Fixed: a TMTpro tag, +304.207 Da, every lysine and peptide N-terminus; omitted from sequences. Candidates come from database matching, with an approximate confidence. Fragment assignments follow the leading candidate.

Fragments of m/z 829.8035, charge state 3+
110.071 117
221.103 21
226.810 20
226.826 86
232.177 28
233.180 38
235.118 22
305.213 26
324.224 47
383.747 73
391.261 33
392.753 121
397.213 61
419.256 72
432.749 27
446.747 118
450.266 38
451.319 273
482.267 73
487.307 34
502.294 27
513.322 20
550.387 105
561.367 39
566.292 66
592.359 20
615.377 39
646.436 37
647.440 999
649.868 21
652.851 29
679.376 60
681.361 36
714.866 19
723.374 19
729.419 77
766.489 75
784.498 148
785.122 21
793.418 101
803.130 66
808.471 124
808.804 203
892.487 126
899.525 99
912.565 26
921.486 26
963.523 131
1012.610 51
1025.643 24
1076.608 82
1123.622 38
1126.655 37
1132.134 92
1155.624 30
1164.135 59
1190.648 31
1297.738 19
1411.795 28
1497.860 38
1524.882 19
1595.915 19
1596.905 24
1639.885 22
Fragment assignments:
mz,ion
451.319,y1
550.387,y2
647.440,y3
324.224,y3++
784.498,y4
392.753,y4++
912.565,y5
1025.643,y6
513.322,y6++
592.359,y8++
1411.795,y10
1524.882,y11
1595.915,y12
419.256,b1
566.292,b2
679.376,b3
793.418,b4
892.487,b5
963.523,b6
1076.608,b7
1190.648,b8
766.489,y4-H2O
502.294,b2-CH4SO
615.377,b3-CH4SO
729.419,b4-CH4SO
899.525,b6-CH4SO
1012.610,b7-CH4SO
1126.655,b8-CH4SO
391.261,a1
808.471,p-CH4SO+++
235.118,int. HP
110.071,imm. H
305.213,intact tag
808.804,p-CH4SO+++ 13C
1596.905,y12 13C
Hits:
1. NM[Oxidation]INVALNNGTLQHPVK (confidence 0.99)
PTMs: oxidation on M2
Monoisotopic mass: 2486.3925 Da
Matched intensity: 74%
Bonds covered: 15 of 16
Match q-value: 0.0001
Precursor neutral mass: 2486.389 Da
Residues the ladder does not order: G10-T11

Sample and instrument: Proteolysis: trypsin. Mass spectrometer: Orbitrap Fusion Lumos.